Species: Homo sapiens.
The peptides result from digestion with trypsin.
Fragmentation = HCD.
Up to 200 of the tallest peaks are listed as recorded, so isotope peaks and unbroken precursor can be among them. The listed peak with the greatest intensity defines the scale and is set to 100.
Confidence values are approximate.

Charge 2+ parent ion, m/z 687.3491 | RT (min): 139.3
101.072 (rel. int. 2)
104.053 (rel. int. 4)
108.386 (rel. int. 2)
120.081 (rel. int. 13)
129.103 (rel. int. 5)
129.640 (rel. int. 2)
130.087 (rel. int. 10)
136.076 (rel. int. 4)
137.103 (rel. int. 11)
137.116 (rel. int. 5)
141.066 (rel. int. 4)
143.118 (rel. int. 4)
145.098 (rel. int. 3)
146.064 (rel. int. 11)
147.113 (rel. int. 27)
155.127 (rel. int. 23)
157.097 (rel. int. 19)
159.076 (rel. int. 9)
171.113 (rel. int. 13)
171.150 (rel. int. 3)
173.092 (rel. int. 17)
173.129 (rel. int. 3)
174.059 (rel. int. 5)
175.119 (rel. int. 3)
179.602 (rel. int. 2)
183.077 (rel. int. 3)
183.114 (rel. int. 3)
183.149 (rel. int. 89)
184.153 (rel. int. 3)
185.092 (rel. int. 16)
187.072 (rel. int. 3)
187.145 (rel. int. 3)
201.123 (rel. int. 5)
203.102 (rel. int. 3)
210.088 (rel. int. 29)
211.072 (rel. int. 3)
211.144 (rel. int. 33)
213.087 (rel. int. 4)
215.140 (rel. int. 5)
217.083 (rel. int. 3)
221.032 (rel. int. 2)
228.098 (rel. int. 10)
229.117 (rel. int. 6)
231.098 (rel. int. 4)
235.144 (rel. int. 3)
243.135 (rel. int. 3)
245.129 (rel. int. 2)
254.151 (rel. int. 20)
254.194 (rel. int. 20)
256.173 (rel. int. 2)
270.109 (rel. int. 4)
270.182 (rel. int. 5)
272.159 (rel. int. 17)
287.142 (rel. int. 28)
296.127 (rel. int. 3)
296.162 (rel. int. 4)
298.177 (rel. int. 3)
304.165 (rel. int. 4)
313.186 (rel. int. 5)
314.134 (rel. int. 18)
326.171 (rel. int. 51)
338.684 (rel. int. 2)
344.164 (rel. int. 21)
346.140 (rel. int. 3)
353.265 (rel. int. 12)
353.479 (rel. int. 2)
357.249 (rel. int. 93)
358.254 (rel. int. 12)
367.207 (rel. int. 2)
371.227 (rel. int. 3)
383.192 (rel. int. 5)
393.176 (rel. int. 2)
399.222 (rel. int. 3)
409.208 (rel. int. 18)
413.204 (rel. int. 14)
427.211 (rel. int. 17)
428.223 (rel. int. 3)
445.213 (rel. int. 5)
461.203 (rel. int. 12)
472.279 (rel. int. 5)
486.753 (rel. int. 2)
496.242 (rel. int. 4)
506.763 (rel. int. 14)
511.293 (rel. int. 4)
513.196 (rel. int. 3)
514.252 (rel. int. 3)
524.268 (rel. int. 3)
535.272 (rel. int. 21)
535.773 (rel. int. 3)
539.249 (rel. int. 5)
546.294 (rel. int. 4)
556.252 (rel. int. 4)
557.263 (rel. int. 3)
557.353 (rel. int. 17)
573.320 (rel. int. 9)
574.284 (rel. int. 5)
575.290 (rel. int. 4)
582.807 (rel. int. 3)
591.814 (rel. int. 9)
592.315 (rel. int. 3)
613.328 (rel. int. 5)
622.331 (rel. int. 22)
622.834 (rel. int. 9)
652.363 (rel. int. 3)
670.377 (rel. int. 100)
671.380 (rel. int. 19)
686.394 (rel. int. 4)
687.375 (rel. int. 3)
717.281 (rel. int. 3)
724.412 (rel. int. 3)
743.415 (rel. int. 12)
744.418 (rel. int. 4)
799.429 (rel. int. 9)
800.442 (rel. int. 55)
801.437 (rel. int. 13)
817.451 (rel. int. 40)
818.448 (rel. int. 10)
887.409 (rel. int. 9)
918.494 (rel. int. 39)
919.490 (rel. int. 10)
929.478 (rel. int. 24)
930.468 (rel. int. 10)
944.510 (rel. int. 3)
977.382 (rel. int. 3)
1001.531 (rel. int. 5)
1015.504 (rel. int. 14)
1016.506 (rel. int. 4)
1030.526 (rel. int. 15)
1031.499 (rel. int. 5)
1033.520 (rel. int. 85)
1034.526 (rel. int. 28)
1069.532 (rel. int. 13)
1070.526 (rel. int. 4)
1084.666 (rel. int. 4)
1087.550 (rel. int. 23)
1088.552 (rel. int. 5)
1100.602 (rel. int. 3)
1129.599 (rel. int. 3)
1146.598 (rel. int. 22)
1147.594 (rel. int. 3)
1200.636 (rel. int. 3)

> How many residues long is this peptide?
Length: 12 residues.

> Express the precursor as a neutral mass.
1372.684 Da. Working: subtract the proton mass 1.00728 from the m/z, then multiply by 2.

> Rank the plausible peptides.
(+43.01)-SPIDTFPTDPIK
Conf.: very high

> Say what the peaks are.
120.081 (imm(F)) | 129.103 (y1-H2O+) | 130.087 (y1-NH3+) | 147.113 (y1+) | 210.088 (b2-H2O+) | 228.098 (b2+) | 296.127 (int(PTD-H2O)) | 313.186 (a3+) | 314.134 (int(PTD)) | 326.171 (int(PID)) | 357.249 (y3+) | 358.254 (y3+ isotope) | 461.203 (int(DTFP)) | 472.279 (y4+) | 524.268 (int(PTDPI)) | 539.249 (b5-H2O+) | 557.263 (b5+) | 573.320 (y5+) | 574.284 (int(PIDTF)) | 613.328 (y11-H2O++) | 622.331 (y11++) | 622.834 (y11++ isotope) | 652.363 (y6-H2O+) | 670.377 (y6+) | 671.380 (y6+ isotope) | 799.429 (y7-H2O+) | 817.451 (y7+) | 818.448 (y7+ isotope) | 918.494 (y8+) | 919.490 (y8+ isotope) | 1015.504 (y9-H2O+) | 1016.506 (y9-H2O+ isotope) | 1033.520 (y9+) | 1034.526 (y9+ isotope) | 1146.598 (y10+) | 1147.594 (y10+ isotope)

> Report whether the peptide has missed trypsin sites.
It has none.